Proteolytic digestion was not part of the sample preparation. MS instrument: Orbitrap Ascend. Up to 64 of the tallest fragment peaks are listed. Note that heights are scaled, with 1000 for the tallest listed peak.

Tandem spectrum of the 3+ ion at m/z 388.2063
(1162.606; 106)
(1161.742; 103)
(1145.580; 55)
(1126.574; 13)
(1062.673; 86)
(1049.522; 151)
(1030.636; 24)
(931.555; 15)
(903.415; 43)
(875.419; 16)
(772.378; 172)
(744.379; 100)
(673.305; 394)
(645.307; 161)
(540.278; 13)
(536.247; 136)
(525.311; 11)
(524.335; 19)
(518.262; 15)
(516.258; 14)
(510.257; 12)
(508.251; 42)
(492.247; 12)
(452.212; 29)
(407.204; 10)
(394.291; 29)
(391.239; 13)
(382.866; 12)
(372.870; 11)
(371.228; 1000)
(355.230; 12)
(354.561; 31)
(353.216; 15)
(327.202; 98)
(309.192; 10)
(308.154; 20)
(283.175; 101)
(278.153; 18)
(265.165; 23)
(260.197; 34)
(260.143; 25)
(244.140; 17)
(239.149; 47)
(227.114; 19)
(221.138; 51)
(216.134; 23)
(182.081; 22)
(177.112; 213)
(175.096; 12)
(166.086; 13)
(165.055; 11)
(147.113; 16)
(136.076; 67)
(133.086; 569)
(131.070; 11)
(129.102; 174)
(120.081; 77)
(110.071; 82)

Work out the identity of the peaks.
260.197: y2 +KL; 391.239: y3 +M; 244.140: b2 +SR; 407.204: b3 +Y; 536.247: b4 +E; 673.305: b5 +H; 772.378: b6 +V; 903.415: b7 +M; 452.212: b7^2+; 516.258: b8^2+ +K; 227.114: b2-NH3; 508.251: a4; 645.307: a5; 744.379: a6; 875.419: a7; 1162.606: parent; 110.071: Imm-H; 136.076: Imm-Y

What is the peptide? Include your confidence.
SRYEHVMKL [0.99]

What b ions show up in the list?
b2, b3, b4, b5, b6, b7 and b8.